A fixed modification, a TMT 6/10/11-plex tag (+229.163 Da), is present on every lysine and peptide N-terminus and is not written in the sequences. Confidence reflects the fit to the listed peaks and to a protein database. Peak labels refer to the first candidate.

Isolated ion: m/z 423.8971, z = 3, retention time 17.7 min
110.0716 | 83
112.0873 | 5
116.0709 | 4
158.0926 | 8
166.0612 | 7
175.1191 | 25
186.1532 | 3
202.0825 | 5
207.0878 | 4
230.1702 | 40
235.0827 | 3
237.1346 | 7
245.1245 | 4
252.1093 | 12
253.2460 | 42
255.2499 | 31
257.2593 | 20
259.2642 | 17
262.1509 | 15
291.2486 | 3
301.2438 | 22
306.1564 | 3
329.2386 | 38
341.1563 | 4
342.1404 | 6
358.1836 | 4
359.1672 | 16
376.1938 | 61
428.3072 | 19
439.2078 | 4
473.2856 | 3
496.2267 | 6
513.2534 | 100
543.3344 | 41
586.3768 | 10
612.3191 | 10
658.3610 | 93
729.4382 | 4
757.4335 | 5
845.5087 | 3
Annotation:
y1: 175.1191
y2: 262.1509
y3: 376.1938
y4: 513.2534
y5: 612.3191
b1: 329.2386
b2: 428.3072
b3: 543.3344
b4: 658.3610
b5: 757.4335
y1-NH3: 158.0926
y2-NH3: 245.1245
y3-H2O: 358.1836
y3-NH3: 359.1672
y4-NH3: 496.2267
a1: 301.2438
a5: 729.4382
int NS: 202.0825
int VH: 237.1346
int HN: 252.1093
imm H: 110.0716
imm R-NH3: 112.0873
intact tag: 230.1702
ID: VVDDVHNSR, 99%
Elemental formula: C50[13C]4H89N16[15N]O18
Error: +1.5 ppm
Explained intensity: 79%
Measured neutral mass: 1268.669 Da
Order not shown by the fragments: none

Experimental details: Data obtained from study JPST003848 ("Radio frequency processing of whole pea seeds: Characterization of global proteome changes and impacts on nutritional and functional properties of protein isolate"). The sample under study is from Lathyrus oleraceus subsp. oleraceus. Recorded for this sample: material: seed protein isolate. Digestion: trypsin. Spectra from Q Exactive.